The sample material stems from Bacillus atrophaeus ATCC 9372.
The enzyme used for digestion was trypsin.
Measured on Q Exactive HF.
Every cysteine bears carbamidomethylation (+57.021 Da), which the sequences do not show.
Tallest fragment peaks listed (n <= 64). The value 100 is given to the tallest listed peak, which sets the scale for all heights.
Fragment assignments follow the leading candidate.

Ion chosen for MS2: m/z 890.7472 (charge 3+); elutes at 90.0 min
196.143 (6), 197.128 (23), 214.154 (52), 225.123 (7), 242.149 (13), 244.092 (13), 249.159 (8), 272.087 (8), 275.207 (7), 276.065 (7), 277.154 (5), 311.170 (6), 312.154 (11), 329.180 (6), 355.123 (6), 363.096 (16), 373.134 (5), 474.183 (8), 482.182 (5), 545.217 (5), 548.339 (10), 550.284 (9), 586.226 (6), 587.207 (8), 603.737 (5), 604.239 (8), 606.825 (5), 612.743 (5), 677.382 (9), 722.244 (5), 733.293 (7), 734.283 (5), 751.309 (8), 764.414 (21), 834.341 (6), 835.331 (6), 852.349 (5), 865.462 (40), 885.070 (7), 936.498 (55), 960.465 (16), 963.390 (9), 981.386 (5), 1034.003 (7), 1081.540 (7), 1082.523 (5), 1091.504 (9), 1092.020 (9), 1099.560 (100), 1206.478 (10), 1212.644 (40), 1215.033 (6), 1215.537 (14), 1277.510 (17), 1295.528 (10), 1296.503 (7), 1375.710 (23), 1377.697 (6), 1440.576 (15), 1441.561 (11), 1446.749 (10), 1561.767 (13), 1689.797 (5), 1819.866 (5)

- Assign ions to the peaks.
  y2 +KK 275.207
y5 +SSV 548.339
y6 +E 677.382
y7 +S 764.414
y8 +T 865.462
y9 +A 936.498
y10 +Y 1099.560
y10 2+ 550.284
y11 +I 1212.644
y11 2+ 606.825
y12 +Y 1375.710
y13 +A 1446.749
y14 +D 1561.767
y17 2+ +TEQ 960.465
y18 2+ +F 1034.003
y19 2+ +D 1091.504
y21 2+ +SC 1215.033
b2 +QI 242.149
b3 +S 329.180
b5 +CD 604.239
b6 +F 751.309
b7 +T 852.349
b8 +E 981.386
b11 +QDA 1295.528
y10-H2O 1081.540
y10-NH3 1082.523
b2-NH3 225.123
b3-H2O 311.170
b3-NH3 312.154
b5-H2O 586.226
b5-NH3 587.207
b6-H2O 733.293
b6-NH3 734.283
b7-H2O 834.341
b7-NH3 835.331
b8-H2O 963.390
b10-H2O 1206.478
b11-H2O 1277.510
b12-H2O 1440.576
b12-NH3 1441.561
a2 214.154
precursor-NH3 3+ 885.070
QD internal 244.092
YI-CO internal 249.159
CD internal 276.065
YI internal 277.154
EQD-H2O internal 355.123
SCD internal 363.096
EQD internal 373.134
TEQD internal 474.183
y21 2+ 13C 1215.537

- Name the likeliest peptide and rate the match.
  1. QISCDFTEQDAYIYATSESSVKK: near certain

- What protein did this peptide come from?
  Rieske [2Fe-2S] oxygenase (BATR1942_02845, A0ABM5LUR7), residues 121 to 143.